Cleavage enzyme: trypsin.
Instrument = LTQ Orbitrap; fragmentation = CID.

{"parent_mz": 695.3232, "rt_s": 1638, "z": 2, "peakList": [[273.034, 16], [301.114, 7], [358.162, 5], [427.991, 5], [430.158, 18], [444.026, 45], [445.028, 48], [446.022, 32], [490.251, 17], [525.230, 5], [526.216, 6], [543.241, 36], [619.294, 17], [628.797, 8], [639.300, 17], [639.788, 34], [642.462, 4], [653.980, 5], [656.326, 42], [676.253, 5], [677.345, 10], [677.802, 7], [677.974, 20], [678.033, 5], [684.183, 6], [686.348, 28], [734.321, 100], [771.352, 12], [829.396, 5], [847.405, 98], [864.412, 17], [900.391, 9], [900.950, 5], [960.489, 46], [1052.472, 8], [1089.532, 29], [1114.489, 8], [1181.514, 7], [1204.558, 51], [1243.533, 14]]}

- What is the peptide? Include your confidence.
  NADELLDEDVEK
Conf.: 0.99

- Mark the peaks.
  m/z 301.114: b3
m/z 358.162: int. DEL
m/z 430.158: b4
m/z 490.251: y4
m/z 525.230: b5-H2O
m/z 526.216: b5-NH3
m/z 543.241: b5
m/z 619.294: y5
m/z 639.300: b6-NH3
m/z 656.326: b6
m/z 734.321: y6
m/z 771.352: b7
m/z 829.396: y7-H2O
m/z 847.405: y7
m/z 900.391: b8
m/z 960.489: y8
m/z 1089.532: y9
m/z 1114.489: b10
m/z 1204.558: y10
m/z 1243.533: b11